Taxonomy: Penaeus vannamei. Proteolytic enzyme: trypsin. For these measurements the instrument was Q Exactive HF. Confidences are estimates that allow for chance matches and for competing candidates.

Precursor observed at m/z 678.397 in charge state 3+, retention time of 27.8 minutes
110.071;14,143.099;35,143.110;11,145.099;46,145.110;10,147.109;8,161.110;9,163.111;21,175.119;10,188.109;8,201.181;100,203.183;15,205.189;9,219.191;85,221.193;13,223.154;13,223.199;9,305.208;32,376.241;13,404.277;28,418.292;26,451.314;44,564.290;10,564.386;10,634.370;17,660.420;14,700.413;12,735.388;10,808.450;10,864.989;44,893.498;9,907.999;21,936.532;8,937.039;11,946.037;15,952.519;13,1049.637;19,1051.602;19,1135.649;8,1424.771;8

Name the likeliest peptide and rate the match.
(itraq8)-LTDK(itraq8)C(cam)NEIK(itraq8)
Estimated confidence: 99%

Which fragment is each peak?
451.314 is y1, 700.413 is y6++, 808.450 is y8++, 418.292 is b1, 634.370 is b3, 735.388 is b7++, 1049.637 is b4-NH3, 305.208 is cleaved tag

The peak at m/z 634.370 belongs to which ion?
The annotation at m/z 634.370 is b3, which stands for the first 3 residues (LTD), charge 1+.

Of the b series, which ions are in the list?
b1, b3 and b7.

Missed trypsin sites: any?
1 altogether: after K4.